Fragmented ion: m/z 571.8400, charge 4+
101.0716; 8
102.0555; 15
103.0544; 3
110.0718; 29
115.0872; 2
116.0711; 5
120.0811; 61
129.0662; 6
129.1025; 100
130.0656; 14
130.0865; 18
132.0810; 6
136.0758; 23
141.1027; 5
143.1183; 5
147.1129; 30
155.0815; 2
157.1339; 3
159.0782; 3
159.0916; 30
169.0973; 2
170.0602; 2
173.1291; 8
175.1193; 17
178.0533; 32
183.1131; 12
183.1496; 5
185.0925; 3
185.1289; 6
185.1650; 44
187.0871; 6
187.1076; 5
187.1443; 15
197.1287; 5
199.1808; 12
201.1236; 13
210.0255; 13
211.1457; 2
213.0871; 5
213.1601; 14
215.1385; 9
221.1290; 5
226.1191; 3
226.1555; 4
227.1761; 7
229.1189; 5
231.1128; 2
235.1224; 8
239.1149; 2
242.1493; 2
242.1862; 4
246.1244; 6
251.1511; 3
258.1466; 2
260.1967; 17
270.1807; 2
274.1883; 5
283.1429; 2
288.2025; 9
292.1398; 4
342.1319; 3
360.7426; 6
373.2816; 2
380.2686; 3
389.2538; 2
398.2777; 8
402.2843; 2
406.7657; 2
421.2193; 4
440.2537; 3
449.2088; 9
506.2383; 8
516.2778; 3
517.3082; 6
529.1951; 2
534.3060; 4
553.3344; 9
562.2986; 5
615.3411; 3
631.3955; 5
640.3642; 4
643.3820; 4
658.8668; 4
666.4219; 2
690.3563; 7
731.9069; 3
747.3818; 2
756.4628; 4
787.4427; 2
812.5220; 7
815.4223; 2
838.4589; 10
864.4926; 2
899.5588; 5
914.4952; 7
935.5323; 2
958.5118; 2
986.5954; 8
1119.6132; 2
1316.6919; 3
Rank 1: VIGVKLTGSLSGWSSPKDVILK (confident)
PTMs: none | Formula: C105H178N26O30 | Calculated monoisotopic mass: 2283.3202 Da | Error: +4.7 ppm | Bond coverage: 11 of 21 | Protein: Aconitate hydratase, mitochondrial (ACO2, Q99798) | Protein's organism: Homo sapiens | Stretches of unproven order: V1-I2, V4-T7, G8-L10, G12-W13, P16-V19
Interpreted peaks: 129.1025 = y1-H2O; 130.0865 = y1-NH3; 147.1129 = y1; 159.0916 = imm. W; 185.1650 = a2; 187.1443 = y3++; 213.1601 = b2; 242.1862 = a3; 258.1466 = internal GSL; 260.1967 = y2; 270.1807 = b3; 373.2816 = y3; 398.2777 = internal IGVK; 406.7657 = y7++; 440.2537 = internal PKDV; 553.3344 = internal PKDVI; 615.3411 = y11++; 658.8668 = y12++; 666.4219 = internal PKDVIL; 787.4427 = y15++; 812.5220 = y7; 899.5588 = y8; 986.5954 = y9

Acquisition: Organism: Homo sapiens. Sample conditions: material: peripheral blood mononuclear cells; treatment: untreated control; extract: cytoplasmic proteins; method: LC-MS/MS, Q Exactive. Proteins were cut into peptides with trypsin. Fragmentation | HCD.